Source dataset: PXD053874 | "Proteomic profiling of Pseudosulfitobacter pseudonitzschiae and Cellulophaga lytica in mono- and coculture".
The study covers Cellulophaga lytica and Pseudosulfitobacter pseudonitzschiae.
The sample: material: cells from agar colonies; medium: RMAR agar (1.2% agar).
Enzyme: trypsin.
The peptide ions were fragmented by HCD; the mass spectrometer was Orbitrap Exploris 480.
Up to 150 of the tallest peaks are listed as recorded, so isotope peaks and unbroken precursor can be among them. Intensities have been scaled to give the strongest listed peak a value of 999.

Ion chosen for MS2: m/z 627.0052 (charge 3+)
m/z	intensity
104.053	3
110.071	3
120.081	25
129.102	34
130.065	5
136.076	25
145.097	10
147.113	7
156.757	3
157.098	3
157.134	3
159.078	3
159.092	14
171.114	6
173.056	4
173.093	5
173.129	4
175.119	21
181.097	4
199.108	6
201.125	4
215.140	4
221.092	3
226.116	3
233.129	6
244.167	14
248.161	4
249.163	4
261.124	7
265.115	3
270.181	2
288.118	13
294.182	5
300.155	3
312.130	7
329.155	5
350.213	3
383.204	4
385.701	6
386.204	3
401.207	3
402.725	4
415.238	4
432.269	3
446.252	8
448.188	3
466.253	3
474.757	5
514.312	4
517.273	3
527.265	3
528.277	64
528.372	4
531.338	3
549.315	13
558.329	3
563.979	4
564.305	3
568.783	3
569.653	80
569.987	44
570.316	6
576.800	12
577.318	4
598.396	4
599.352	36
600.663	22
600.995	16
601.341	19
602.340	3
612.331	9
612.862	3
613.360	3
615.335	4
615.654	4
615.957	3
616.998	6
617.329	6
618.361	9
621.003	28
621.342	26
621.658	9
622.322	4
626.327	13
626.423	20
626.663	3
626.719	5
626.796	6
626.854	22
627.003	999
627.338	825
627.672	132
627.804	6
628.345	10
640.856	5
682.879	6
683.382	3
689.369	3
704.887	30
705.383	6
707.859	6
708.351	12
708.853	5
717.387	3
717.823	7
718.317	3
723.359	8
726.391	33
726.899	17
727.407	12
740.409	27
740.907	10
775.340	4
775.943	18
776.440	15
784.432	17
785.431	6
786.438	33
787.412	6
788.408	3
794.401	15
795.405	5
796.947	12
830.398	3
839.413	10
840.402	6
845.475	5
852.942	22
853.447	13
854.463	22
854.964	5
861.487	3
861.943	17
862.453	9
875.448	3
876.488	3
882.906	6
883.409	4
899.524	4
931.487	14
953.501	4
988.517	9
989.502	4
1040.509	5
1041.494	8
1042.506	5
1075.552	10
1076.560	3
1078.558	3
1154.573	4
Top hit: GDRVSLVGFGSWSVTRR (0.99)
Calculated monoisotopic mass: 1877.9860 Da; Precursor error: +4.1 ppm; Protein: Histone family protein DNA-binding protein (Celly_3180, F0REI2); Position in protein: 39-55; Observed mass: 1877.994 Da
Fragment matches: 175.119: y1; 432.269: y3; 531.338: y4; 618.361: y5; 402.725: y6^2; 446.252: y7^2; 474.757: y8^2; 576.800: y10^2; 682.879: y12^2; 726.391: y13^2; 569.653: y15^3; 173.056: b2; 329.155: b3; 784.432: b8; 931.487: b9; 466.253: b9^2; 988.517: b10; 1075.552: b11; 852.942: b16^2; 415.238: y3-17; 514.312: y4-17; 601.341: y5-17; 786.438: y6-18; 787.412: y6-17; 1078.558: y9-17; 717.387: y13-18^2; 845.475: y15-17^2; 312.130: b3-17; 622.322: b12-18^2; 621.003: parent-18^3; 627.003: parent^3; 270.181: int(LVG); 120.081: F immonium; 159.092: W immonium; 569.987: y15^3 13C; 602.340: y5-17 13C; 621.342: parent-18^3 13C; 627.338: parent^3 13C; 627.672: parent^3 13C2; 683.382: y12^2 13C; 726.899: y13^2 13C; 727.407: y13^2 13C2; 785.431: b8 13C; 853.447: b16^2 13C; 1076.560: b11 13C